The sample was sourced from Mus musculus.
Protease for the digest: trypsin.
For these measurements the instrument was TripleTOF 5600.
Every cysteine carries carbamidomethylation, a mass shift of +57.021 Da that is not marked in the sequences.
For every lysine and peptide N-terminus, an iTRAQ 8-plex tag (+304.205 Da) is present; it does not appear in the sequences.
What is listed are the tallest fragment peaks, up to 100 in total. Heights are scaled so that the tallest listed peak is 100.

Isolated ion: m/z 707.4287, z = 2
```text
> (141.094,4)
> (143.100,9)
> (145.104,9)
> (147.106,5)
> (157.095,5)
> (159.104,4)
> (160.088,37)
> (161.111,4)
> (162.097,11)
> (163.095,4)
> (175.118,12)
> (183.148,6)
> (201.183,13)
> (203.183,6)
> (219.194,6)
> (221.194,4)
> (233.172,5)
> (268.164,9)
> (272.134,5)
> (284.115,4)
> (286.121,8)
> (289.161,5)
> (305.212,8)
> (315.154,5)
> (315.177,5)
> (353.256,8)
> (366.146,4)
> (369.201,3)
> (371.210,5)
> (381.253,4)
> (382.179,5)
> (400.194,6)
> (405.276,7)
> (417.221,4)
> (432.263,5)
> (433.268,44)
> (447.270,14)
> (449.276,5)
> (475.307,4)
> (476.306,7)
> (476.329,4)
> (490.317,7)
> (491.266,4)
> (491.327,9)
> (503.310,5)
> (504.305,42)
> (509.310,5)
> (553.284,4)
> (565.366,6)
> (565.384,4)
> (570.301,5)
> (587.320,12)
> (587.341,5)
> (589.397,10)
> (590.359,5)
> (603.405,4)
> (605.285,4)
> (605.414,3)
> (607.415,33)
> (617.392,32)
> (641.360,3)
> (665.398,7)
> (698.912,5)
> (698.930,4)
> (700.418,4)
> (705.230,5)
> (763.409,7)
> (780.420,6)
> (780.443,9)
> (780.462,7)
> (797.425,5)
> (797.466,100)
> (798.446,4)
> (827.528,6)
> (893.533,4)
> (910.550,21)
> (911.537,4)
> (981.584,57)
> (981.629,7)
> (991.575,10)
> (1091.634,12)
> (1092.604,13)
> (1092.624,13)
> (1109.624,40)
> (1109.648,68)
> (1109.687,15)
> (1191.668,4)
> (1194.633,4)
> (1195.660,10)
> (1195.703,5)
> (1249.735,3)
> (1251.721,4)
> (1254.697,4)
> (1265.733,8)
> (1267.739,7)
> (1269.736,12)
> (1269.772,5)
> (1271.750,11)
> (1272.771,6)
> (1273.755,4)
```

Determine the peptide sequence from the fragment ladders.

The precursor at m/z 707.4287, charge 2+, has a neutral mass of 1412.843 Da.

From a start of water plus a proton (19.018), the y ions read from the C-terminal end:
y1 175.118: +156.100 = R
y2 289.161: +114.043 = N
y3 417.221: +128.060 = Q
y5 587.320: +170.099 = tentatively A + V, or G + L/I, order unknown
y6 700.418: +113.098 = L/I
y7 797.466: +97.048 = P
y8 910.550: +113.084 = L/I
y9 981.584: +71.034 = A
Last y ion to whole peptide (MH+): 432.27 = Q with the terminal +304.21

With a proton (1.007) as the starting point, the b ladder from the N-terminus reads:
b1 433.268: +432.261 = Q with the terminal +304.21
b2 504.305: +71.037 = A
b3 617.392: +113.087 = L/I
b5 827.528: +210.136 = tentatively L/I + P, order unknown

So far the sequence reads QALPL(170.099 Da)QNR, with masses in place of the unread parts. Mass does not tell L from I, so L stands for either.

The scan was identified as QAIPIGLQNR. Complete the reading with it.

The gap of 170.099 is GL, calculated 170.106.
The whole peptide comes to 1412.841 Da, against 1412.843 measured.

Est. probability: 0.99
Fragment annotation: {"y_1": 175.118, "y_2": 289.161, "y_3": 417.221, "y_5": 587.320, "y_6": 700.418, "y_7": 797.466, "y_8": 910.550, "y_9": 981.584, "b_1": 433.268, "b_2": 504.305, "b_3": 617.392, "b_5": 827.528, "y_2-NH3": 272.134, "y_3-NH3": 400.194, "y_5-NH3": 570.301, "y_7-NH3": 780.443, "y_8-NH3": 893.533, "y_8-NH3^2": 447.270, "a_1": 405.276, "a_2": 476.306, "a_3": 589.397, "precursor-NH3^2": 698.912, "internal PIG": 268.164, "internal IPIG": 381.253, "internal PIGLQ": 509.310, "cleaved tag": 305.212}